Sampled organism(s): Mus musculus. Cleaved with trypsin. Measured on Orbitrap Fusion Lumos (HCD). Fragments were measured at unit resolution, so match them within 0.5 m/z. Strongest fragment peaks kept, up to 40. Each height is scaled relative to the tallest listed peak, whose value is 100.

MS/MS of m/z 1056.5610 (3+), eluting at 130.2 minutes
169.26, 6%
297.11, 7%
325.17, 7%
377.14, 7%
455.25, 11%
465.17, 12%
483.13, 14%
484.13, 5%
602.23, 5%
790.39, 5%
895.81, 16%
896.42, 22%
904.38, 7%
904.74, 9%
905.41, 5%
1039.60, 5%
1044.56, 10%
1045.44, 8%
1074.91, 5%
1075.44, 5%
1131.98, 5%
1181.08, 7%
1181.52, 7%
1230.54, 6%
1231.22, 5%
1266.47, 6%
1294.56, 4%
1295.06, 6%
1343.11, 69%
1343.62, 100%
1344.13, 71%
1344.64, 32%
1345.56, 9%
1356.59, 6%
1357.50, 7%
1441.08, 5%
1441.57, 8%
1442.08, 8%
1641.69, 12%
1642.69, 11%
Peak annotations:
- a6, 455.25
- b6-H2O, 465.17
- b6, 483.13
- b6+i, 484.13
- y6, 602.23
- y8, 790.39
- y28³⁺, 895.81
- y21²⁺, 1039.60
- b23-H2O²⁺ or b23-NH3²⁺, 1044.56
- y22²⁺, 1075.44
- y26²⁺, 1266.47
- y27²⁺, 1295.06
- y28²⁺, 1343.62
- y30²⁺, 1441.57
- y17, 1641.69
- y17+i, 1642.69
Leading candidate: ASAGPVPGAVVIAEGLHPSLPSPTGN[Deamidated]STPLGTSK
Match confidence: favoured
Neutral mass: 3166.661 Da